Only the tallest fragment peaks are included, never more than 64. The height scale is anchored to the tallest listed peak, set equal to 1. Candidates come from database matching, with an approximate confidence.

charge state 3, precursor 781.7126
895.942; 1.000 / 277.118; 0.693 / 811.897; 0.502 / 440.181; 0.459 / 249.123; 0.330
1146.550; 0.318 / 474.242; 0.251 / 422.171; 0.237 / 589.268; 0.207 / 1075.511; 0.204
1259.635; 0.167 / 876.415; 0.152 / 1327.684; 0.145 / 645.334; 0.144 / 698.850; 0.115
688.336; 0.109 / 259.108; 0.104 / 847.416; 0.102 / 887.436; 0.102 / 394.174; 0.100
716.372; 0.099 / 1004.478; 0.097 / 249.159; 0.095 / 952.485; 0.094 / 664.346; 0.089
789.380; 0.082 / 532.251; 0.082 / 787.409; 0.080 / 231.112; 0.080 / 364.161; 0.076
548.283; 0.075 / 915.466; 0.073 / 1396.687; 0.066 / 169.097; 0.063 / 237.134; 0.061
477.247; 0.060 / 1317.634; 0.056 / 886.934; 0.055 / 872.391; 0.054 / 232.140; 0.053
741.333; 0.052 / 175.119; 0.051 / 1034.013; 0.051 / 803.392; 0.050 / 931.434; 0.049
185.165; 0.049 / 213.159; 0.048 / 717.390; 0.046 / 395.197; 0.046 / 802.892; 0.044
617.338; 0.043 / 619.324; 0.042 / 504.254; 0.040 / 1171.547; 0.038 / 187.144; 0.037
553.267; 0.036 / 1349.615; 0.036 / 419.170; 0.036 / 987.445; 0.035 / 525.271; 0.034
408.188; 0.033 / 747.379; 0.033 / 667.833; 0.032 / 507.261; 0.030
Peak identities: 175.119: y1 +R, 232.140: y2 +G, 474.242: y4 +NQ, 589.268: y5 +N[Deamidated], 688.336: y6 +V, 789.380: y7 +T, 395.197: y7^2, 876.415: y8 +S, 1004.478: y9 +Q, 1075.511: y10 +A, 1146.550: y11 +A, 1259.635: y12 +L, 1396.687: y13 +H, 698.850: y13^2, 811.897: y15^2 +PE, 847.416: y16^2 +A, 895.942: y17^2 +P, 952.485: y18^2 +I, 1034.013: y19^2 +Y, 277.118: b2 +EF, 440.181: b3 +Y, 553.267: b4 +I, 987.445: y9-17, 802.892: y15-18^2, 886.934: y17-18^2, 887.436: y17-17^2, 259.108: b2-18, 422.171: b3-18, 249.123: a2, 525.271: a4, 169.097: PA internal, 364.161: PEH internal, 477.247: PEHL internal, 532.251: PAPEH internal, 548.283: PEHLA internal, 645.334: PAPEHL internal, 803.392: y15-18^2 M+1
Putative peptide: EFYIPAPEHLAAQSTVN[Deamidated]NQGR [0.90]
Formula: C103H155N29O34
Intensity explained: 80%
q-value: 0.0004
From protein: Flavin-dependent thymidylate synthase (thyX, A1B0K1)
Protein positions: 140-160
Observed mass: 2342.116 Da
Order not shown by the fragments: E1-F2, P7-E8, N18-Q19

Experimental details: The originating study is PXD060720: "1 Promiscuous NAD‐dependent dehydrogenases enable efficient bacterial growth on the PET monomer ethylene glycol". Source organism: Paracoccus denitrificans SD1. The digest was prepared with trypsin. Recorded with HCD fragmentation (instrument: Orbitrap Exploris 480).